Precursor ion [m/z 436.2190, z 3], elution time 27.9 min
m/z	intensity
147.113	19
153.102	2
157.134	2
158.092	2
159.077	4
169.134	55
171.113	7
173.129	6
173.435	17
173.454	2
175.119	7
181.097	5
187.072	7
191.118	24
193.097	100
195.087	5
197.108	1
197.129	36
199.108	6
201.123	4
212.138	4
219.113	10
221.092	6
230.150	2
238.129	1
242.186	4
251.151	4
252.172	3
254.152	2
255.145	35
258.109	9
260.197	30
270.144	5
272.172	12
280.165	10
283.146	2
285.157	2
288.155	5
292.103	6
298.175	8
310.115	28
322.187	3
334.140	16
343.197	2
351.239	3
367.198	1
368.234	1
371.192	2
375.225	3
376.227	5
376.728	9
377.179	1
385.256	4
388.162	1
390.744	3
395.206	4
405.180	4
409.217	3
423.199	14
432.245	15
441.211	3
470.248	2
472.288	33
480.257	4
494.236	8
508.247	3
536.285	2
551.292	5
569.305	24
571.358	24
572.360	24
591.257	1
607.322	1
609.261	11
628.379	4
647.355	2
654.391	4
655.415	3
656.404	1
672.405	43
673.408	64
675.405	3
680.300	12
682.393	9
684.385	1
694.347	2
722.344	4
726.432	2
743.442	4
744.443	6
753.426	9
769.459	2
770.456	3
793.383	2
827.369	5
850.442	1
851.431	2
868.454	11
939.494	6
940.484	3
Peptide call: GYFADALHGDLK
Certainty: high, 99%
Mods: none
Theoretical neutral mass: 1305.6354 Da
Share of listed intensity explained: 34%
Protein: ATP-dependent RNA helicase CshA (CD630_07610, Q189V7)
Residues: 267-278
Organism: Clostridioides difficile
Neutral mass: 1305.635 Da
Stretches of unproven order: G1-Y2
Assigned peaks: y1 147.11 | y2 260.20 | y3 375.23 | y4 432.25 | y5 569.31 | y5++ 285.16 | y6 682.39 | y7 753.43 | y8 868.45 | y9 939.49 | y9++ 470.25 | b2 221.09 | y2-H2O 242.19 | y5-H2O 551.29 | y8-H2O 850.44 | y8-NH3 851.43 | a2 193.10 | int(ADA) 258.11 | int(HGD) 310.12 | int(ALH) 322.19 | int(FAD) 334.14 | int(ADAL) 371.19 | int(FADA) 405.18 | int(LHGD) 423.20

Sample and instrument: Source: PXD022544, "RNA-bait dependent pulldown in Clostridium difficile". The specimen is from Clostridioides difficile 630. Conditions of this sample: strain: 630; material: cell lysate; extract: RNA-bait pull-down eluate (streptavidin beads). Digestion: trypsin. Precursors were fragmented using HCD; instrument: Orbitrap Fusion.